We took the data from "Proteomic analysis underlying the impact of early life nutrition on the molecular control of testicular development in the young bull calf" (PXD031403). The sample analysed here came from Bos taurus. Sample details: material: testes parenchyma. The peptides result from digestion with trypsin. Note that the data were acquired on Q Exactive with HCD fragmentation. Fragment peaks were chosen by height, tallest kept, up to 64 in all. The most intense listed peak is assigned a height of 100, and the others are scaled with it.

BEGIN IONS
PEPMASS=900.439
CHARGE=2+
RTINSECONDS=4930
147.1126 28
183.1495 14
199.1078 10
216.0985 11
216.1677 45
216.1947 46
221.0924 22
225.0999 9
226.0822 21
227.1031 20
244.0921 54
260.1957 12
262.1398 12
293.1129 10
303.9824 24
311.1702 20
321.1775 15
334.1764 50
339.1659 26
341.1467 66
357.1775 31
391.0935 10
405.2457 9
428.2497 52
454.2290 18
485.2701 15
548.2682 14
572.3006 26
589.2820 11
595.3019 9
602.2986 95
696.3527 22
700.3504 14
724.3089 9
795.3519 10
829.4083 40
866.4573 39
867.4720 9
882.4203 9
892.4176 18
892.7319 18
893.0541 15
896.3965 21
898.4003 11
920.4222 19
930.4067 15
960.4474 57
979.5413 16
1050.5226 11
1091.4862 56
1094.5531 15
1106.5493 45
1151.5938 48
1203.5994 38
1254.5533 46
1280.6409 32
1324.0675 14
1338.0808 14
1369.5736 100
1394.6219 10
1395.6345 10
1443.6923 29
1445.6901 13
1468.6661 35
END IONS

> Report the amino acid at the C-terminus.
K (lysine).

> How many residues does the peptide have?
It contains 16 residues.

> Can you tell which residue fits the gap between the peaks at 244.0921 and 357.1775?
Spacing 113.0854 -> leucine or isoleucine (L/I), residue mass 113.0841.

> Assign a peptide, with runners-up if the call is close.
{"ENIYEGDLGLGSYELK": "99%"}

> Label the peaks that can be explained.
147.11,y(1)
260.20,y(2)
696.35,y(6)
866.46,y(8)
979.54,y(9)
1151.59,y(11)
1280.64,y(12)
1443.69,y(13)
244.09,b(2)
357.18,b(3)
226.08,b(2)-H2O
339.17,b(3)-H2O
216.10,a(2)

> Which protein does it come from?
Sodium/hydrogen exchanger (SLC9A9, A0A3Q1MYS0), residues 614 to 629.

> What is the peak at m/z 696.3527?
Peak at m/z 696.3527, assigned y(6): the last 6 residues (GSYELK), charge 1+.

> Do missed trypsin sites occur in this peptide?
None were missed.

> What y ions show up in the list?
y1, y2, y6, y8, y9, y11, y12 and y13.